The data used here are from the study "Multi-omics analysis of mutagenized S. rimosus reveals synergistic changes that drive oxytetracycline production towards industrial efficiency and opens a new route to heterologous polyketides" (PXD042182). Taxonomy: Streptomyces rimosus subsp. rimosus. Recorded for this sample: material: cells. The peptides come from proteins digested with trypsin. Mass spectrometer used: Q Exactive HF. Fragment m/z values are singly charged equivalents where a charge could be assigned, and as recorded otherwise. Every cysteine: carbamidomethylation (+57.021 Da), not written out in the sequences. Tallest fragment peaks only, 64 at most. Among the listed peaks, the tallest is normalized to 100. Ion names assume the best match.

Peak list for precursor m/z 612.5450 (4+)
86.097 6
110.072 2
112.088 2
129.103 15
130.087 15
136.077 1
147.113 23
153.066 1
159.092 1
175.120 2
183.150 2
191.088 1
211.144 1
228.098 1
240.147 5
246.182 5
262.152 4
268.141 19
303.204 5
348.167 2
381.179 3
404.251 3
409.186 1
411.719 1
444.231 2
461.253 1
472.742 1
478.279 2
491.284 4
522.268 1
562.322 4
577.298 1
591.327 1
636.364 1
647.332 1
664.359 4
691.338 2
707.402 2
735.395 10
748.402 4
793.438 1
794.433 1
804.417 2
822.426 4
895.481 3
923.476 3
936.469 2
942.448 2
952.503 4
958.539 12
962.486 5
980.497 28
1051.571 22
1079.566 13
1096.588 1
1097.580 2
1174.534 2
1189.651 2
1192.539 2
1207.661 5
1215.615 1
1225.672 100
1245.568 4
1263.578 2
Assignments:
y1 +R: 175.120
y2 +S: 262.152
y5 +SID: 577.298
y6 +N: 691.338
y7 +L: 804.417
b4: 409.186
b5 +L: 522.268
b9: 942.448
b11 +YS: 1192.539
b12 +A: 1263.578
b11-H2O: 1174.534
b12-H2O: 1245.568
imm. L/I: 86.097
imm. H: 110.072
imm. R-NH3: 112.088
imm. Y: 136.077
Putative peptide: HGDVLPEGHYSAPPADLNSIDSR - highly likely
Mods: none
Elemental formula: C105H159N31O37
Calculated mass: 2446.1513 Da
Error: -0.2 ppm
Share of listed intensity explained: 9%
Backbone bonds with an ion: 10 of 22
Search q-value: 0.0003
Species: Streptomyces rimosus
Neutral mass: 2446.151 Da
Order taken from the database: H1-V4, P6-H9, Y10-S11, P13-D16, S19-D21